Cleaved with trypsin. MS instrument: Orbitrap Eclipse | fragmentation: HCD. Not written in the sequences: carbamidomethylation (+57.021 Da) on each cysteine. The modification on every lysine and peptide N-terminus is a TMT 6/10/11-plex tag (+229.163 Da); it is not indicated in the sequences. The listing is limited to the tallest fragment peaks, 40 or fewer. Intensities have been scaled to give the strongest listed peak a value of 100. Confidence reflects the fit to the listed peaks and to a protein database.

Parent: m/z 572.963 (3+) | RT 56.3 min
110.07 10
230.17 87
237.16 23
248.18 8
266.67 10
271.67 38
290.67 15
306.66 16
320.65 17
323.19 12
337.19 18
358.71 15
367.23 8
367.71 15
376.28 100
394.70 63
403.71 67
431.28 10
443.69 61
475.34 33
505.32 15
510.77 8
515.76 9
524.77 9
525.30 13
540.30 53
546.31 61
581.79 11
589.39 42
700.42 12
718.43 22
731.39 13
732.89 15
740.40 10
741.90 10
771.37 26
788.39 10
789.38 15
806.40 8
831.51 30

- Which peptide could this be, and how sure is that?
  SRS(+79.97)MDLENVK (95%)

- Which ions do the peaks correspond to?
  y1	376.28
intact tag	230.17
b5-H3PO4^2	394.70
b5^2	443.69
parent-H3PO4^3	540.30
y3	589.39
b3-H3PO4^2	271.67
y2	475.34
y5	831.51
b2^2	237.16
y4	718.43
b4-H3PO4^2	337.19
b3^2	320.65
y4-H2O	700.42
b5-H3PO4	788.39
b7-H3PO4^2	515.76

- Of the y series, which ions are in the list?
  y1, y2, y3, y4 and y5.

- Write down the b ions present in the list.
  b2, b3 and b5.